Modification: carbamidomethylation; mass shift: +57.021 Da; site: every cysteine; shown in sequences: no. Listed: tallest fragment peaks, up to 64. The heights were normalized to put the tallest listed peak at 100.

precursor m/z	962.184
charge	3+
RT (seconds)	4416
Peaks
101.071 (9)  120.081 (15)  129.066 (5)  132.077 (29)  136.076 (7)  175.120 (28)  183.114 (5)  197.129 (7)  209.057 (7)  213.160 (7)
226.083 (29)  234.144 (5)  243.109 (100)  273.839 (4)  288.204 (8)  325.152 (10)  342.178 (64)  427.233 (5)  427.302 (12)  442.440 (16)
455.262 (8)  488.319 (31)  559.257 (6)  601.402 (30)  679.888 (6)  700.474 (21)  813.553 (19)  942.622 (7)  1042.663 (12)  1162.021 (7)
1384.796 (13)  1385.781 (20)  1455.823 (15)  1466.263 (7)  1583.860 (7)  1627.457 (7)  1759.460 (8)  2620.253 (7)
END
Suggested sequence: NQVLAQSGTAM(+15.99)LAQANNNTQLVLSLLR
ID confidence: near certain
Calculated mass: 2883.5236 Da | Explained intensity: 67% | Bonds covered: 12 of 26 | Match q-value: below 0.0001 | From protein: Flagellin (flaB, A0A0B7GSK7) | Measured neutral mass: 2883.530 Da | Order taken from the database: N1-Q2, A5-Q14, T19-Q20, S24-L25
Labelled peaks:
243.109 b2
342.178 b3
488.319 y4
601.402 y5
226.083 b2-17
175.120 y1
700.474 y6
813.553 y7
1455.823 y13
1384.796 y12
1042.663 y9
325.152 b3-17
101.071 immonium Q
288.204 y2
455.262 b4
213.160 VL internal

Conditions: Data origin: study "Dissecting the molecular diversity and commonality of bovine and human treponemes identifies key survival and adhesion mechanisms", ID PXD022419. Cell pellets lysed in SDS/DTT with heating and sonication, FASP digestion with trypsin, desalted; nanoLC on a 50 cm C18 column with a 90 min gradient; Q Exactive data-dependent top-10 HCD. Sample details: material: cell pellet. Enzymatic digestion was performed using trypsin. Spectra were acquired on Q Exactive.